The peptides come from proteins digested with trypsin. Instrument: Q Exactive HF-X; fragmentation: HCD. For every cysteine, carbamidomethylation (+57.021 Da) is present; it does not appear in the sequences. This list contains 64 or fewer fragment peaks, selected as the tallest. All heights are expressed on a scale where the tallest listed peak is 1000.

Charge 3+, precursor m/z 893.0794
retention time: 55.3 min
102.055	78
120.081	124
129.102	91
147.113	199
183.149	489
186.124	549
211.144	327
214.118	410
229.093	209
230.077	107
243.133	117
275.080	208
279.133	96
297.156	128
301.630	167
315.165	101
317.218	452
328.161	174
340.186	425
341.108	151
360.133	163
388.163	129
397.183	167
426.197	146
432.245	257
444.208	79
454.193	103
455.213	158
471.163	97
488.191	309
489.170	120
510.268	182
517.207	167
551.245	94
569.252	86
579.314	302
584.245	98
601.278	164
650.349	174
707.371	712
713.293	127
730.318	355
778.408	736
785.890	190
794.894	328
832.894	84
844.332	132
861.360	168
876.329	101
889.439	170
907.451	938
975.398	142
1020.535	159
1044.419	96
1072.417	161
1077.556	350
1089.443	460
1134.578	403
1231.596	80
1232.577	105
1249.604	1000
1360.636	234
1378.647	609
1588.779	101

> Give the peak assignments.
147.113 [y(1)+ +K], 317.218 [y(3)+ +GL], 432.245 [y(4)+ +D], 579.314 [y(5)+ +F], 650.349 [y(6)+ +A], 707.371 [y(7)+ +G], 778.408 [y(8)+ +A], 907.451 [y(9)+ +E], 1020.535 [y(10)+ +I], 1077.556 [y(11)+ +G], 1134.578 [y(12)+ +G], 1249.604 [y(13)+ +N[+0.9840]], 1378.647 [y(14)+ +E], 1588.779 [y(16)+ +PL], 794.894 [y(16)++], 214.118 [b(2)+ +NV], 328.161 [b(3)+ +N], 488.191 [b(4)+ +C], 601.278 [b(5)+ +I], 730.318 [b(6)+ +E], 861.360 [b(7)+ +M], 975.398 [b(9)+ +GG], 1089.443 [b(10)+ +N], 129.102 [y(1)-H2O+], 889.439 [y(9)-H2O+], 1231.596 [y(13)-H2O+], 1360.636 [y(14)-H2O+], 785.890 [y(16)-H2O++], 471.163 [b(4)-NH3+], 584.245 [b(5)-NH3+], 713.293 [b(6)-NH3+], 844.332 [b(7)-NH3+], 1072.417 [b(10)-NH3+], 186.124 [a(2)+], 183.149 [internal PL-CO], 211.144 [internal PL], 229.093 [internal GGN], 230.077 [internal N[+0.9840]GG], 243.133 [internal IE], 275.080 [internal NC], 340.186 [internal PLE], 360.133 [internal MGGN], 388.163 [internal NCI], 455.213 [internal PLEN[+0.9840]], 517.207 [internal NCIE], 569.252 [internal PLEN[+0.9840]GG], 102.055 [Imm-E], 120.081 [Imm-F]

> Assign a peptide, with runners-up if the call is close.
NVNCIEMGGNPLEN[+0.9840]GGIEAGAFDGLK
Assignment confidence: confident

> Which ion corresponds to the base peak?
It is y(13)+ at m/z 1249.604: the last 13 residues (NGGIEAGAFDGLK), charge 1+.